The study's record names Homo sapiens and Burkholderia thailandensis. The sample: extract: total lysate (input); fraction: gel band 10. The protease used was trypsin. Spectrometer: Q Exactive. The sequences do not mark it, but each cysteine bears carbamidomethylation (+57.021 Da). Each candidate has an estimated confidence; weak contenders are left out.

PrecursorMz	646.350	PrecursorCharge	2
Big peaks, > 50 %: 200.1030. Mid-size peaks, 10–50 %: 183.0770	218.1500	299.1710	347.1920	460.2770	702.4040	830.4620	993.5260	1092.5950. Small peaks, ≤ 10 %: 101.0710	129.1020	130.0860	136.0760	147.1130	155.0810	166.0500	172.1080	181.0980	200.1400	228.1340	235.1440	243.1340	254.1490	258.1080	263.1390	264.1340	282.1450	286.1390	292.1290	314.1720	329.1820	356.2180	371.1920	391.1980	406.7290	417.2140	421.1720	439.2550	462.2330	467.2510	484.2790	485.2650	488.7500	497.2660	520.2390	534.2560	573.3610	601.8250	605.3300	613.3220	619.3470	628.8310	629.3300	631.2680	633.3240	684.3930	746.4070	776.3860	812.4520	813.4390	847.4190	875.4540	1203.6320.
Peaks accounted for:
- 147.1130: y1+ +K
- 218.1500: y2+ +A
- 347.1920: y3+ +E
- 460.2770: y4+ +I
- 573.3610: y5+ +L
- 702.4040: y6+ +E
- 830.4620: y7+ +Q
- 993.5260: y8+ +Y
- 497.2660: y8++
- 1092.5950: y9+ +V
- 200.1030: b2+ +AQ
- 299.1710: b3+ +V
- 462.2330: b4+ +Y
- 129.1020: y1-H2O+
- 130.0860: y1-NH3+
- 200.1400: y2-H2O+
- 329.1820: y3-H2O+
- 684.3930: y6-H2O+
- 812.4520: y7-H2O+
- 813.4390: y7-NH3+
- 406.7290: y7-H2O++
- 488.7500: y8-NH3++
- 1203.6320: y10-NH3+
- 601.8250: y10-H2O++
- 183.0770: b2-NH3+
- 282.1450: b3-NH3+
- 172.1080: a2+
- 228.1340: internal QV
- 235.1440: internal VY-CO
- 243.1340: internal EL
- 258.1080: internal QE
- 263.1390: internal VY
- 264.1340: internal YQ-CO
- 292.1290: internal YQ
- 314.1720: internal IEA
- 356.2180: internal ELI
- 371.1920: internal QEL
- 391.1980: internal QVY
- 421.1720: internal YQE
- 484.2790: internal QELI
- 520.2390: internal VYQE
- 534.2560: internal YQEL
- 101.0710: immonium Q
- 136.0760: immonium Y
Top candidate: AQVYQELIEAK [almost certain]
Modifications: none
Molecular formula: C58H94N14O19
Calculated mass: 1290.6820 Da
Matched intensity: 91%
Bonds covered: 9 of 10
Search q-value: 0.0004
From protein: DUF4148 domain-containing protein (C7S16_6114, A0AAW9CWB7)
Location: 30-40
Protein's organism: Burkholderia thailandensis
Measured neutral mass: 1290.685 Da
Residues the ladder does not order: A1-Q2